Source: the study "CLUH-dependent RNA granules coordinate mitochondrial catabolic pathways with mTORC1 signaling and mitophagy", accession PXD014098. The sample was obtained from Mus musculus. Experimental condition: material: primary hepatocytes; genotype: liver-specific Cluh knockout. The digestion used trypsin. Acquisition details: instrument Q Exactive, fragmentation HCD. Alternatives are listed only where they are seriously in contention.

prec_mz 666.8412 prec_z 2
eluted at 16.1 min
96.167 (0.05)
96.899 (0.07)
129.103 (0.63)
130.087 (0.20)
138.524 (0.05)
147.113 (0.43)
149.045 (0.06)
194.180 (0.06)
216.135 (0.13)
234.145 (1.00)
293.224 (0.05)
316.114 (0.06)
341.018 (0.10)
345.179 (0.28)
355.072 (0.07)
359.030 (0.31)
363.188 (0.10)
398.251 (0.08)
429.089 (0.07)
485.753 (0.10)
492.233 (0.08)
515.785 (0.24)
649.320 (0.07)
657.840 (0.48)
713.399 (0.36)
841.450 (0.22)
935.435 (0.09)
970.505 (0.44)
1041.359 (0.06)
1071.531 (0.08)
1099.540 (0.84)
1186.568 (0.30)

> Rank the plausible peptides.
1. LQRSVEQEESK, probability 99%

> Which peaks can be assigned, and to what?
147.113 = y1 +K, 234.145 = y2 +S, 363.188 = y3 +E, 492.233 = y4 +E, 935.435 = y8, 398.251 = b3 +LQR, 713.399 = b6 +SVE, 841.450 = b7 +Q, 970.505 = b8 +E, 485.753 = b8 2+, 1099.540 = b9 +E, 1186.568 = b10 +S, 129.103 = y1-H2O, 130.087 = y1-NH3, 216.135 = y2-H2O, 345.179 = y3-H2O, 657.840 = precursor-H2O 2+

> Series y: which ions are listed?
y1, y2, y3, y4 and y8.